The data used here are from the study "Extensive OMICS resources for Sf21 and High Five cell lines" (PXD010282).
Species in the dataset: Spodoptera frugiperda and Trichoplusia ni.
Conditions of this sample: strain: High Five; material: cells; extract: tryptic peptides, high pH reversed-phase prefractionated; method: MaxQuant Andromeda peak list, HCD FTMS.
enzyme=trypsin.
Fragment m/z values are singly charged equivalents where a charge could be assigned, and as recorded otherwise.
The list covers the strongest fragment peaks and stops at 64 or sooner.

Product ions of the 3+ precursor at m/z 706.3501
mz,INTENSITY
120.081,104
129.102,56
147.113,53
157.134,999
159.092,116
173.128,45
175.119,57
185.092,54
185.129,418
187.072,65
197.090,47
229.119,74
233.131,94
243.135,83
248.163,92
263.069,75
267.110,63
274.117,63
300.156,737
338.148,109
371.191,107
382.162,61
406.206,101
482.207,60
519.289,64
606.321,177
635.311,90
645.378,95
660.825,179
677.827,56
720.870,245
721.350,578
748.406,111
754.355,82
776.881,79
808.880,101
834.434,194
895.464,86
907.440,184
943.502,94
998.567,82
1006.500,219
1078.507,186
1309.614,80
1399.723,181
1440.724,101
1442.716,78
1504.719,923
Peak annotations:
  120.081 imm. F
  129.102 y_1-H2O
  147.113 y_1
  157.134 a_2
  159.092 imm. W
  185.092 int PS
  185.129 b_2
  187.072 int DA
  229.119 int LD
  243.135 int IE
  248.163 y_2
  263.069 int M(+15.99)D
  274.117 int SW
  300.156 b_3
  371.191 b_4
  645.378 y_5
  660.825 y_10 2+
  808.880 y_13-NH3 2+
  907.440 y_7
  1006.500 y_8
  1440.724 y_12-CH4SO
  1504.719 y_12
Possible sequences:
1. ALDAIEPSWQVM(+15.99)DHFLTK	firm
Modified residues: oxidation on M12
Formula: C96H145N23O29S
Calculated mass: 2116.0299 Da
Backbone bonds with an ion: 10 of 17
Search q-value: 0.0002
Protein: Aminopeptidase (LOC113497103, A0A7E5VVH8)
Precursor neutral mass: 2116.028 Da
Residues the ladder does not order: A1-L2, I5-E6, P7-S8, W9-Q10, M12-D13, H14-L16